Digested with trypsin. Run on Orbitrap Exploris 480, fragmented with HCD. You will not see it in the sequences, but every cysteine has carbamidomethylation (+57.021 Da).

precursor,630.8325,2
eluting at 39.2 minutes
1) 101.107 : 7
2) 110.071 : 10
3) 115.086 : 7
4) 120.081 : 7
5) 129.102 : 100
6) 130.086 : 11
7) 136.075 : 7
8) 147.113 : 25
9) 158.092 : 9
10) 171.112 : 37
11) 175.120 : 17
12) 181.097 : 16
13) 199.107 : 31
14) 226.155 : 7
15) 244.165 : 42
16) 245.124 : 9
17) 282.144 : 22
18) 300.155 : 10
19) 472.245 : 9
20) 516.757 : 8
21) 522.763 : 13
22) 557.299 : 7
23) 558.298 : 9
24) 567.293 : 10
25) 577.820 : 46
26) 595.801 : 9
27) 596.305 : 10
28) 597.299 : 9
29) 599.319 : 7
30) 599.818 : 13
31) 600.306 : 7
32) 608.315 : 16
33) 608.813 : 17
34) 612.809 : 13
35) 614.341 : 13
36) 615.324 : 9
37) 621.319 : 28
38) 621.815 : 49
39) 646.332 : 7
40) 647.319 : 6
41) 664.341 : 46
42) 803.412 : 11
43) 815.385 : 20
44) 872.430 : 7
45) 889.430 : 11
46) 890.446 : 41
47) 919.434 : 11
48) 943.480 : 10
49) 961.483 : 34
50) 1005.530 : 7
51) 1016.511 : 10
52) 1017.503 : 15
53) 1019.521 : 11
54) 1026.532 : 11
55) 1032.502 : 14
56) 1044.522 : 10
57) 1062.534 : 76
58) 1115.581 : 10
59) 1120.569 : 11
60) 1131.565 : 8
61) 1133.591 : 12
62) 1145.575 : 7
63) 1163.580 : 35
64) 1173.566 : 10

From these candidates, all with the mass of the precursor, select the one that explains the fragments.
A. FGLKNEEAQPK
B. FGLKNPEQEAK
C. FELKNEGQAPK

Choice A (FGLKNEEAQPK).

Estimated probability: 99%
Ions assigned:
| m/z | ion |
|---|---|
| 147.113 | y1 |
| 244.165 | y2 |
| 815.385 | y7 |
| 943.480 | y8 |
| 472.245 | y8^2 |
| 557.299 | y10^2 |
| 889.430 | b8 |
| 1017.503 | b9 |
| 129.102 | y1-H2O |
| 130.086 | y1-NH3 |
| 226.155 | y2-H2O |
| 872.430 | b8-NH3 |
| 621.815 | p-H2O^2 |
| 101.107 | immonium K |
| 120.081 | immonium F |